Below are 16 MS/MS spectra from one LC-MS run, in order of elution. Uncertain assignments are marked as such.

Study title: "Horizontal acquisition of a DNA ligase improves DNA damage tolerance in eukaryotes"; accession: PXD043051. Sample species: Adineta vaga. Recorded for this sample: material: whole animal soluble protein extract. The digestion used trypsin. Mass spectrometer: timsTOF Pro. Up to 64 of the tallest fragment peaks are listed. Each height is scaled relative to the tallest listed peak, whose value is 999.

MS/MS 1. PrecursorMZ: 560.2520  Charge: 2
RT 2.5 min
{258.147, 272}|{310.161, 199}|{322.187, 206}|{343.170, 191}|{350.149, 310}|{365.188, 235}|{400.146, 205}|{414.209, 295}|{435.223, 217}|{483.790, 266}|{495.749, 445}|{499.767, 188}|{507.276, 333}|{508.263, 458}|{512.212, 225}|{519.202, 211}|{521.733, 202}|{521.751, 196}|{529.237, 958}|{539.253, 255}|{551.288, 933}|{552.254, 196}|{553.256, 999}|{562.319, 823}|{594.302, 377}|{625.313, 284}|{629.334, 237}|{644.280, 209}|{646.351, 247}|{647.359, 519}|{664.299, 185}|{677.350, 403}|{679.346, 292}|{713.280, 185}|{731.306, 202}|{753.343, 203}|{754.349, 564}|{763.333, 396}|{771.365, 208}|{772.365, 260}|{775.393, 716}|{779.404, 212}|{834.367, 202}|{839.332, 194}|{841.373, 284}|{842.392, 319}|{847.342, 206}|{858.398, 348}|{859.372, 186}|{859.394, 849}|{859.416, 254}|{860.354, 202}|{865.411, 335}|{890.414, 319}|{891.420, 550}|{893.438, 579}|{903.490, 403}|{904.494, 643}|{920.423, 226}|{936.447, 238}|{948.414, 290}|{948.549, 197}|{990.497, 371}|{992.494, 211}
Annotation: none
Candidate: not identified

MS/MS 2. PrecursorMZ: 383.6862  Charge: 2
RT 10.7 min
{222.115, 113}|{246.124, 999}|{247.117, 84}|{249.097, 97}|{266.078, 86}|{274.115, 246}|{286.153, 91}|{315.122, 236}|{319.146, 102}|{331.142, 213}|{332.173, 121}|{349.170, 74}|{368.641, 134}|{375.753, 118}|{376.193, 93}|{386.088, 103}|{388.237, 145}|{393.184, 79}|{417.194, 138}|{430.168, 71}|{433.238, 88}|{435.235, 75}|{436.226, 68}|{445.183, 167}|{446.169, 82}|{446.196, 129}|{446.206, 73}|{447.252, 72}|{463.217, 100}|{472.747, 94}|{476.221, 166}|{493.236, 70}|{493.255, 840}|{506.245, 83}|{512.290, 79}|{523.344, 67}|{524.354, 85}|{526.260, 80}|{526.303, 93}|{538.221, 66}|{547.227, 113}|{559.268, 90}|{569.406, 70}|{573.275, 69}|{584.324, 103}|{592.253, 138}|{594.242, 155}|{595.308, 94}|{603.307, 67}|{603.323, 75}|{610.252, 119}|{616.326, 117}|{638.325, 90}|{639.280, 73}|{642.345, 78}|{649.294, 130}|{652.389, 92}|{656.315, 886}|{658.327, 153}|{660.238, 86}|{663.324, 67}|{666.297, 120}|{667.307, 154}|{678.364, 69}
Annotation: none
Candidate: unidentified

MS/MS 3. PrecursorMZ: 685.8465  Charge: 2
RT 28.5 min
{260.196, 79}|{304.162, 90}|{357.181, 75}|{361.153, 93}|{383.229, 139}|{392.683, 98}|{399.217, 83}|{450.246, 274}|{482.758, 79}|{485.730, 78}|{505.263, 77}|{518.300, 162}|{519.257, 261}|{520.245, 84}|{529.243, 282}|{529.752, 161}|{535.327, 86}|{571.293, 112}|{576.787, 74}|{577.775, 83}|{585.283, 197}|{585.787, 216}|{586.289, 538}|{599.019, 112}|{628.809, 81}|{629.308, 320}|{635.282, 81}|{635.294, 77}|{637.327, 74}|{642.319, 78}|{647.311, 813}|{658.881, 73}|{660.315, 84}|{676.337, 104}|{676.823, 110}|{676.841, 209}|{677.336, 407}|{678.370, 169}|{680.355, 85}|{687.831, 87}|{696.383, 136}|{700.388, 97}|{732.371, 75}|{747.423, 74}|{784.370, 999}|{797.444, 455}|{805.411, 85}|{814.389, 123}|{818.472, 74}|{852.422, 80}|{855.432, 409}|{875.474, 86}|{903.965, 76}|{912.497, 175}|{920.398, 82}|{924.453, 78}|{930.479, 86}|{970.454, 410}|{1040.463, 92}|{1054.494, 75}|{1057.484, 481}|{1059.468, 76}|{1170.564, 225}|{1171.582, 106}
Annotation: y2 (304.162); y4 (519.257); y5 (647.311); y6 (784.370); y6^2 (392.683); y7 (970.454); y7^2 (485.730); y8 (1057.484); y8^2 (529.243); y9 (1170.564); y9^2 (585.787); y10^2 (642.319); b7 (852.422); y5-18 (629.308); y8-17 (1040.463); y8-18^2 (520.245); y9-18^2 (576.787); b4-18 (383.229); precursor-18^2 (676.841); precursor-17^2 (677.336)
Candidate: SILSWHQNTER
ID confidence: 99%
Could also be: none found
Molecular formula: C59H91N19O19
Theoretical neutral mass: 1369.6739 Da
Intensity explained: 49%

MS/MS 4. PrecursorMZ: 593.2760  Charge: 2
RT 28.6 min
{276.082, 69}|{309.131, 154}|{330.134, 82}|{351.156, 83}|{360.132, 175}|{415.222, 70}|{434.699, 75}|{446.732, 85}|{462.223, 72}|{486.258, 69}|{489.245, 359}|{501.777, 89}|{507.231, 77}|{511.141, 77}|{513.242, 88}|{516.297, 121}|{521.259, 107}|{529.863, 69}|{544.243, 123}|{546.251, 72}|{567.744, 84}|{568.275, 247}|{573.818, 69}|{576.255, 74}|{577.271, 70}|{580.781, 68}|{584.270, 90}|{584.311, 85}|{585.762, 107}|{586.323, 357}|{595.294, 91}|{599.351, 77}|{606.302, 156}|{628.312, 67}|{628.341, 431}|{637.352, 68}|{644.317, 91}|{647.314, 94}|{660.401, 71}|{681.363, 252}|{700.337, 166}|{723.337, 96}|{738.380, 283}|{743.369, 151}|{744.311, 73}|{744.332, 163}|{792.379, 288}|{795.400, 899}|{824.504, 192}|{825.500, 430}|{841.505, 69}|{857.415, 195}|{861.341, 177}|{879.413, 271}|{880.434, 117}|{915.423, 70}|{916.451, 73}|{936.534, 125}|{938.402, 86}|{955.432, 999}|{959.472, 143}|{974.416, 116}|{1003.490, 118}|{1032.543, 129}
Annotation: y4 (568.275); y5 (681.363); y6 (738.380); y7 (795.400); y8 (955.432); y8-17 (938.402); precursor-18^2 (584.270)
Candidate: VMC[Carbamidomethyl]GGIETYR
ID confidence: 95%
Could also be: none found
Molecular formula: C49H80N14O16S2
Theoretical neutral mass: 1184.5318 Da
Intensity explained: 28%

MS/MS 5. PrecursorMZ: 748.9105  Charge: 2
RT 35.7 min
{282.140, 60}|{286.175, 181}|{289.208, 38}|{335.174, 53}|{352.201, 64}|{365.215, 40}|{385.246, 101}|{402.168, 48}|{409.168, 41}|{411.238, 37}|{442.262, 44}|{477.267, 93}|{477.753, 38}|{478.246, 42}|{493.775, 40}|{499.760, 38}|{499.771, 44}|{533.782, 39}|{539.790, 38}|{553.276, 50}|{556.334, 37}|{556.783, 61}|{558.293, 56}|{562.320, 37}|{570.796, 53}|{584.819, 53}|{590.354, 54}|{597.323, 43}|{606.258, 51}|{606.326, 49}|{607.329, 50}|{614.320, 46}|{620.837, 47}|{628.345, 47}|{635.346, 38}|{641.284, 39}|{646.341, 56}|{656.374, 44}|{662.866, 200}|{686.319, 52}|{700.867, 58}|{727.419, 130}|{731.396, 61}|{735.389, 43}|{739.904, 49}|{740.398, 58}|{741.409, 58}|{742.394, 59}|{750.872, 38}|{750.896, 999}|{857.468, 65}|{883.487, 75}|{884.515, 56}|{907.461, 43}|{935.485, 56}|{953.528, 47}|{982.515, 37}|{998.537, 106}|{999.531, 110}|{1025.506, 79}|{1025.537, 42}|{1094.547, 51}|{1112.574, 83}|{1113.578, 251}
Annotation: none
Candidate: unassigned

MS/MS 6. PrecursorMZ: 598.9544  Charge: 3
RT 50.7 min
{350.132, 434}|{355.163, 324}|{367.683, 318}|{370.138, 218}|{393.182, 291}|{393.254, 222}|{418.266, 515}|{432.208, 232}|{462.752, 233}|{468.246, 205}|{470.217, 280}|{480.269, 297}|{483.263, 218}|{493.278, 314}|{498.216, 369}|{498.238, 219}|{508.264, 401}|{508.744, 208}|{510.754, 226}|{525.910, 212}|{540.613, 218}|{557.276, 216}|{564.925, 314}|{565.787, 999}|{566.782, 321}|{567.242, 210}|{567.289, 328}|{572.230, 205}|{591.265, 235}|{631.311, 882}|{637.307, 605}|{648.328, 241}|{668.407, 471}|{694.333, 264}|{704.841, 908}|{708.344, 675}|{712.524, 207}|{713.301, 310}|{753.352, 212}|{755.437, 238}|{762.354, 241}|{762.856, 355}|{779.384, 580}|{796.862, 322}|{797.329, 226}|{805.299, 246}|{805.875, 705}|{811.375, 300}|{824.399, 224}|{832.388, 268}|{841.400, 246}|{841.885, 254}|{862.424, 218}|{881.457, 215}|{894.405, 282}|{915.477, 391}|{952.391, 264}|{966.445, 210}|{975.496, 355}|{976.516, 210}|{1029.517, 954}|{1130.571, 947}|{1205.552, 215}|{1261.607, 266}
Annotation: y4 (418.266); y7 (755.437); y8 (915.477); y9 (1029.517); y10 (1130.571); y10^2 (565.787); y11 (1261.607); y11^2 (631.311); y12^2 (704.841); y13^2 (762.354); y14^2 (805.875); y15^2 (841.400); y10-17^2 (557.276); y13-18^2 (753.352); y14-18^2 (796.862); y15-18^2 (832.388); C[Carbamidomethyl]AH[Oxidation]I internal (498.216); y13^2+i (762.856)
Candidate: LASDFMTNC[Carbamidomethyl]AH[Oxidation]ITLGK
ID confidence: 90%
Could also be: none found
Molecular formula: C76H123N21O25S2
Theoretical neutral mass: 1793.8440 Da
Intensity explained: 41%

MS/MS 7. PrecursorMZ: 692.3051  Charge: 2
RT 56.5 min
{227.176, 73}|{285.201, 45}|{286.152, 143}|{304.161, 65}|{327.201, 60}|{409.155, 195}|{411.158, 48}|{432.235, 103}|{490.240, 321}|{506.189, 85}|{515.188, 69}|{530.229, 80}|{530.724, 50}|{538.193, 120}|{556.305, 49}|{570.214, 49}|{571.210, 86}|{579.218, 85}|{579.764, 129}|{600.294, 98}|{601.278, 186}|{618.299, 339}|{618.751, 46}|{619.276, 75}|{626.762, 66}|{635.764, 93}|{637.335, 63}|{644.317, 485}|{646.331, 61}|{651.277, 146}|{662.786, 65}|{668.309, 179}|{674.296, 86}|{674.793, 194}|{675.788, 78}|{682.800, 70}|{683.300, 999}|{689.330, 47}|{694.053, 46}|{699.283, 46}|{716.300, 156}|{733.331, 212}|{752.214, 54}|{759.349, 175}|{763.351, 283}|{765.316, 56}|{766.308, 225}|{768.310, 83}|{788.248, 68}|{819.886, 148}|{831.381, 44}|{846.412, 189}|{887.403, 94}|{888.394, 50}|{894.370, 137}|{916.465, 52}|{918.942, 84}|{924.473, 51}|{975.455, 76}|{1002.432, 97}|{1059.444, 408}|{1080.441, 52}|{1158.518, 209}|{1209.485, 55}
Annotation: y4 (490.240); y5 (618.299); y6 (733.331); b5 (651.277); b6 (766.308); b7 (894.370); b10 (1209.485); y5-18 (600.294); y5-17 (601.278); y6-17 (716.300); precursor-18^2 (683.300)
Candidate: DIYVC[Carbamidomethyl]DQSNNR
ID confidence: 40%
Could also be: none found

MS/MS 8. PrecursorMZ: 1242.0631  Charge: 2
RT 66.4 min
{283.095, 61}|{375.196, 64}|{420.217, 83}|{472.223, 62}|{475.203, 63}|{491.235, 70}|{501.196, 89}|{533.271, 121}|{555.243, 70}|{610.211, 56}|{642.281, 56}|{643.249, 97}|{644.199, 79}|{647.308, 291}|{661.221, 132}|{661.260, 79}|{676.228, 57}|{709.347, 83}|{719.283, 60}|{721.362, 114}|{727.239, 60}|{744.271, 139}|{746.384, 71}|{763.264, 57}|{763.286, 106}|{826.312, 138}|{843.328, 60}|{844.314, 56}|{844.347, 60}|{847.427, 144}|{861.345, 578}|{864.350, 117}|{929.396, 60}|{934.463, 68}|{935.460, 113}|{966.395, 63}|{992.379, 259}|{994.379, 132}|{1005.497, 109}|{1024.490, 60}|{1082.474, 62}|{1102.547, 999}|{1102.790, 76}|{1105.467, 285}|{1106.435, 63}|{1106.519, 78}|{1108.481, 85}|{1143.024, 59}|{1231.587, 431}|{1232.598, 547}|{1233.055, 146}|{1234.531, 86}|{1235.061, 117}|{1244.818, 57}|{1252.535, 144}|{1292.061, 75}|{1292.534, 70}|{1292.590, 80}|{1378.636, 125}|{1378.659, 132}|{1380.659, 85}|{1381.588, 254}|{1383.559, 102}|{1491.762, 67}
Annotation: none
Candidate: no peptide assigned

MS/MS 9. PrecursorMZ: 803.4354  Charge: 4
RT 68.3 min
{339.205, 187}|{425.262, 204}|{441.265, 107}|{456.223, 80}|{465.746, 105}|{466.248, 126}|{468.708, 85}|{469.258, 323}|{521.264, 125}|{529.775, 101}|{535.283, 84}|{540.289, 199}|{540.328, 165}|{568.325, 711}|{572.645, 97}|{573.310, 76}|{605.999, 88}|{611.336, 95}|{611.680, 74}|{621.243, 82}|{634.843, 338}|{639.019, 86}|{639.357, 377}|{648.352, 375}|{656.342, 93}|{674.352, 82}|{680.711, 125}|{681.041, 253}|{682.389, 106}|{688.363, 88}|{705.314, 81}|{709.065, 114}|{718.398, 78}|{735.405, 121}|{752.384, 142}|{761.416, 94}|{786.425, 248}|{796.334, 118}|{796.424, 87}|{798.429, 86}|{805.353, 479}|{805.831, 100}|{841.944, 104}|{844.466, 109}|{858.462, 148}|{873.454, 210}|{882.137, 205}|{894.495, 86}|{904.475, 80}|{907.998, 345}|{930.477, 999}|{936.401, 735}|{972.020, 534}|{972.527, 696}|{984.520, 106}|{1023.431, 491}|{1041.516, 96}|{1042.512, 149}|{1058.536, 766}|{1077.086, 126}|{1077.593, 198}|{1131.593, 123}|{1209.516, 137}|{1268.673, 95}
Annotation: none
Candidate: not identified

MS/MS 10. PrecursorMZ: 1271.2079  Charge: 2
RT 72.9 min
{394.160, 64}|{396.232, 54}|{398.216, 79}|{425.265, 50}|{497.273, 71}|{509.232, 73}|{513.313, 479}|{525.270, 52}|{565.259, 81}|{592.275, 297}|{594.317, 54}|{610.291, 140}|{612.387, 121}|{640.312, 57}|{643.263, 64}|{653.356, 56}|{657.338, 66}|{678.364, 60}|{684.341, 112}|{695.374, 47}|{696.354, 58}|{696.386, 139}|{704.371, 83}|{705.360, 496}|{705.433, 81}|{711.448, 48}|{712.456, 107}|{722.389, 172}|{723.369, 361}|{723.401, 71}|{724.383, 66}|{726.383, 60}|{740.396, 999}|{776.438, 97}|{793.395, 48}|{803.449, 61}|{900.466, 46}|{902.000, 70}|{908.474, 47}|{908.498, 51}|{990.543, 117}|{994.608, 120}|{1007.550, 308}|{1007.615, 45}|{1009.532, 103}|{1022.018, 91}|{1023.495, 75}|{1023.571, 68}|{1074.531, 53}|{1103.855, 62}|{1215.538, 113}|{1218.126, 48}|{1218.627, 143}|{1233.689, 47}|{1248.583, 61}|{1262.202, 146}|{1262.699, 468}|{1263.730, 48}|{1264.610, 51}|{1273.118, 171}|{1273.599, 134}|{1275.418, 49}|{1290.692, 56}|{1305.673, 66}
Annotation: none
Candidate: no confident match

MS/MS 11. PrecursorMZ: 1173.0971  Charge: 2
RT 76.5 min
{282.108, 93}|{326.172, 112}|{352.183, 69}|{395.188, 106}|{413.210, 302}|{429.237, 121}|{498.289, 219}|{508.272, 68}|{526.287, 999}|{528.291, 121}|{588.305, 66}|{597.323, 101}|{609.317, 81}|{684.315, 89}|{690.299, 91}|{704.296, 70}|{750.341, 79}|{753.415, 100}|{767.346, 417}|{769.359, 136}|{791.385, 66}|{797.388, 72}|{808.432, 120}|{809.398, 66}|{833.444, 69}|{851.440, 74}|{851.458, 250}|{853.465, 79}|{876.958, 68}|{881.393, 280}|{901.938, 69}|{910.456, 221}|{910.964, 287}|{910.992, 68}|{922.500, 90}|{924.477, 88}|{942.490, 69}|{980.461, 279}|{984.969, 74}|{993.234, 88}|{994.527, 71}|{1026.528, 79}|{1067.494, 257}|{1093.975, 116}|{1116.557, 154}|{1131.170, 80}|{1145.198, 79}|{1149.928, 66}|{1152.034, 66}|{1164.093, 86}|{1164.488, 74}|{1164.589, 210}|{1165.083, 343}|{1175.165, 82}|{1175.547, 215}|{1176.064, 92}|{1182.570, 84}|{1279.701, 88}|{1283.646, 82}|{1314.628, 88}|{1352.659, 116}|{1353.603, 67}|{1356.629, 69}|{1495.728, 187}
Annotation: none
Candidate: unidentified

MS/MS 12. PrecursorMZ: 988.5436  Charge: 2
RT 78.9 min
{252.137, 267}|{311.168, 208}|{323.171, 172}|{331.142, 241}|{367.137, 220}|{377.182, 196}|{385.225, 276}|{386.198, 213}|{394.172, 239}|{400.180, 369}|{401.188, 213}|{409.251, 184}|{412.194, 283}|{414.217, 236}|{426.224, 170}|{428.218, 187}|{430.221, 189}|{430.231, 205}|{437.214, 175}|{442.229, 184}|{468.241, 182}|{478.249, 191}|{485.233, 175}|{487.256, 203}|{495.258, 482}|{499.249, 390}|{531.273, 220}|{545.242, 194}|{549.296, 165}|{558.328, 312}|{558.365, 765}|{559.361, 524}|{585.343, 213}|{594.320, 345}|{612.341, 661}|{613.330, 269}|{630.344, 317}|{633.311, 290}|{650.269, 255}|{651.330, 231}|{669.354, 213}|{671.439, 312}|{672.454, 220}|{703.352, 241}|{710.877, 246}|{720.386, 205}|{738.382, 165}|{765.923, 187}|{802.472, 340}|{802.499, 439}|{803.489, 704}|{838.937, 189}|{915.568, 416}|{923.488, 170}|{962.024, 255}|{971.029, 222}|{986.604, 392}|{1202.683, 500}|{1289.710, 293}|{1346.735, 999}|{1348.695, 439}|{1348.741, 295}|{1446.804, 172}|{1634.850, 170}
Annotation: none
Candidate: no reliable match

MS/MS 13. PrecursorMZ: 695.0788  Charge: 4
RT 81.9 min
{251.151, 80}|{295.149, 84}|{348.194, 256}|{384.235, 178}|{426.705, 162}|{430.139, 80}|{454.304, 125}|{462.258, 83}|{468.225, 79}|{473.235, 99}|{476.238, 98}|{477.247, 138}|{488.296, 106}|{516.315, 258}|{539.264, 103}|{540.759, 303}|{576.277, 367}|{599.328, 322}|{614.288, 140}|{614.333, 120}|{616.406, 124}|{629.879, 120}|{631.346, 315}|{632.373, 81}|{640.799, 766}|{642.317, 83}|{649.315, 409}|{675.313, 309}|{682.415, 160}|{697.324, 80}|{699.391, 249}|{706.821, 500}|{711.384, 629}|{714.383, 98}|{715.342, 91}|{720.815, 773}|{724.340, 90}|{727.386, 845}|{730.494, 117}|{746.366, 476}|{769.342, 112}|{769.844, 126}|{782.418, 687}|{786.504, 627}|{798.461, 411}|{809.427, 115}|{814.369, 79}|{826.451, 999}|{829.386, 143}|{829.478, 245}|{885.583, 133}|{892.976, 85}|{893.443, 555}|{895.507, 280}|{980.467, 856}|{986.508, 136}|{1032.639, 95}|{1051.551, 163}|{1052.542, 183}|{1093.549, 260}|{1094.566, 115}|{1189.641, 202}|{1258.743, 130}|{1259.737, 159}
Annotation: none
Candidate: not identified

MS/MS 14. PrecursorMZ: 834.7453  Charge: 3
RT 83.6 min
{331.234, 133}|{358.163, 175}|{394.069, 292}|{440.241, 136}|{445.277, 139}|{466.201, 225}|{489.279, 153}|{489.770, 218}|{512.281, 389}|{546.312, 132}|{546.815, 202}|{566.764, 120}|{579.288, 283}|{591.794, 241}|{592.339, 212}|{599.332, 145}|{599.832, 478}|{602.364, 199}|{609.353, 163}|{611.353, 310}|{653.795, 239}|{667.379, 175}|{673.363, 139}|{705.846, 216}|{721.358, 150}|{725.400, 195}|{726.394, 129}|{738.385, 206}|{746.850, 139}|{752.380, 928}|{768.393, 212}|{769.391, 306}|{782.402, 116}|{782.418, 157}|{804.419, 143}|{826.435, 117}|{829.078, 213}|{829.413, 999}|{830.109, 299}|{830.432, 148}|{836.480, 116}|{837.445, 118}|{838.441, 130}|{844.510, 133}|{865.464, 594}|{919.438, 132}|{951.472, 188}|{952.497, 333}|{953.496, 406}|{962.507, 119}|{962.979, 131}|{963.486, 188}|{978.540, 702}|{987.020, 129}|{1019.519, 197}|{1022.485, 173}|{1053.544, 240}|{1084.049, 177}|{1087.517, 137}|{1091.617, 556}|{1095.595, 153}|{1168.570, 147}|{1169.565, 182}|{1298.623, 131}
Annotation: none
Candidate: unidentified

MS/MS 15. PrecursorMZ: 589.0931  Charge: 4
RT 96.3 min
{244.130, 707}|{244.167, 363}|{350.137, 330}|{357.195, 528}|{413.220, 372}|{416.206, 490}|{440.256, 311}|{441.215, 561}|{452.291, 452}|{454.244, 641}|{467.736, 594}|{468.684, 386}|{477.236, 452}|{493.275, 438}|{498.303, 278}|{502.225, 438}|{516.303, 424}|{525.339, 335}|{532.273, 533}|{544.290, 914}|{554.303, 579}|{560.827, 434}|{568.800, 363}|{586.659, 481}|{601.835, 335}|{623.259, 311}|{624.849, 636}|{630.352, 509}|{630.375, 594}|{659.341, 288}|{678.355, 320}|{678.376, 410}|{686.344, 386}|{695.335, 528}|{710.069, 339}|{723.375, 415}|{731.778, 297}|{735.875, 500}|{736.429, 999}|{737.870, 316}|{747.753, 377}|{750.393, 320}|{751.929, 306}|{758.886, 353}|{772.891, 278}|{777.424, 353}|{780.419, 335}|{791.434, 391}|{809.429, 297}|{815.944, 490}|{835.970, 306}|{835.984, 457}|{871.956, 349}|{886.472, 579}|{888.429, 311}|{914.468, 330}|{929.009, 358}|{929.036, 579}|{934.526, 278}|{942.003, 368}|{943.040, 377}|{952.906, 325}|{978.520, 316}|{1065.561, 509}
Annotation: none
Candidate: unknown

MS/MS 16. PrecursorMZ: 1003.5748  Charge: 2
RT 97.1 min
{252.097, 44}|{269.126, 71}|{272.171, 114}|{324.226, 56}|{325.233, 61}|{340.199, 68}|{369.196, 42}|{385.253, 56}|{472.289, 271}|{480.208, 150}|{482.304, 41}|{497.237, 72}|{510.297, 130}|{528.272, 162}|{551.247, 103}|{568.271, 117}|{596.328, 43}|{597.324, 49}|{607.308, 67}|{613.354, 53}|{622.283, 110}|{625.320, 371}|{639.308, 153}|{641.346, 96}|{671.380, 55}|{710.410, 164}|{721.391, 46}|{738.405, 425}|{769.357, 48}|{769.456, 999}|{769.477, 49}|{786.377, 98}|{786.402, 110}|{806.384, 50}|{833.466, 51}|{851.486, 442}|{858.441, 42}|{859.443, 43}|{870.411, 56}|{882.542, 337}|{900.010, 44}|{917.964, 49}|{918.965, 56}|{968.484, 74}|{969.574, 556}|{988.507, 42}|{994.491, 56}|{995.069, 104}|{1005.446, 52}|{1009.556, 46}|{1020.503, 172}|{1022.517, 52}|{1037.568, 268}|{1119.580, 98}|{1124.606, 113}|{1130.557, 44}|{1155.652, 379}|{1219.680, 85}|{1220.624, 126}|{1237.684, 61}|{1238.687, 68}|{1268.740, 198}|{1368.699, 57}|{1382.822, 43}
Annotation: none
Candidate: unknown
Some peaks fit a peptide that may have been co-isolated: NGPVEAAFTVYADFLTYK (2+), giving b3 (269.126); b5 (497.237); b6 (568.271); b7 (639.308); y5 (671.380); b8 (786.377); y6 (786.402); y8 (1020.503); y9 (1119.580); y10 (1220.624)